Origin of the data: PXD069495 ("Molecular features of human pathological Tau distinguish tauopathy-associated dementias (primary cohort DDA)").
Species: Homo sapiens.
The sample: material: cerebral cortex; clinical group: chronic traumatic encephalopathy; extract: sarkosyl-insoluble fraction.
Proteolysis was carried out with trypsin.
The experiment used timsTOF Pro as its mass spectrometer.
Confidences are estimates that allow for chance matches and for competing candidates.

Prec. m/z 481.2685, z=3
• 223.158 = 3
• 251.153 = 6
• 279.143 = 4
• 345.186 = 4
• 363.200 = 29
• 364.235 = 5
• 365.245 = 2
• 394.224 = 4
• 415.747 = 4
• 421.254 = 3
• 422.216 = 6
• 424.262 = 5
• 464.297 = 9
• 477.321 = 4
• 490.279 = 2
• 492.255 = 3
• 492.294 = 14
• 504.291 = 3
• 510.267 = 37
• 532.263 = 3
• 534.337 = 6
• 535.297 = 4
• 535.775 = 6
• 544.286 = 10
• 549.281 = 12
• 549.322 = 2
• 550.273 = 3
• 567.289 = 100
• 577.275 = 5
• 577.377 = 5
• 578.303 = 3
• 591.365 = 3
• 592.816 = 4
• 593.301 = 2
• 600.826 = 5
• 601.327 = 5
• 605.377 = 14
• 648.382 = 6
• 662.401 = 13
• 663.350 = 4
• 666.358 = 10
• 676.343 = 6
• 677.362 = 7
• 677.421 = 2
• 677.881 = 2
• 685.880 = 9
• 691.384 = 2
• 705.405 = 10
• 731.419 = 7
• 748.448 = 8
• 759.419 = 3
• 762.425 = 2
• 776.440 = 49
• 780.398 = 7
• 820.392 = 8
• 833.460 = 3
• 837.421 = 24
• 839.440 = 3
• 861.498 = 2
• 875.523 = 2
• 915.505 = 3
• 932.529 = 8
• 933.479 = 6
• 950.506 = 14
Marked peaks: {"y_3-H2O": 345.186, "y_3": 363.200, "ILH internal": 364.235, "GILH internal": 421.254, "HLGN internal": 422.216, "a_5": 464.297, "ILHL internal": 477.321, "y_4-H2O": 492.255, "b_5": 492.294, "y_4": 510.267, "y_10-NH3 2+": 535.775, "y_10 2+": 544.286, "y_5-H2O": 549.281, "y_5": 567.289, "y_11 2+": 600.826, "y_11 2+ isotope": 601.327, "b_6": 605.377, "b_7": 662.401, "y_6": 666.358, "y_13-NH3 2+": 677.362, "y_13 2+": 685.880, "a_8": 748.448, "b_8-NH3": 759.419, "b_8": 776.440, "y_7": 780.398, "y_8-NH3": 820.392, "y_8": 837.421, "b_10-NH3": 915.505, "b_10": 932.529, "y_9-NH3": 933.479, "y_9": 950.506}
Rank 1: AGILHLGNVGFTSR, probability 99%
PTMs: none
Elemental formula: C64H104N20O18
Precursor mass error: -0.1 ppm
Matched intensity: 78%
Bond coverage: 10 of 13
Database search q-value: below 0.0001
From protein: Unconventional myosin-Va (MYO5A, Q9Y4I1)
Residues: 330-343
Measured neutral mass: 1440.784 Da
Specificity: one end was not made by the enzyme
Order not shown by the fragments: G2-I3, T12-R14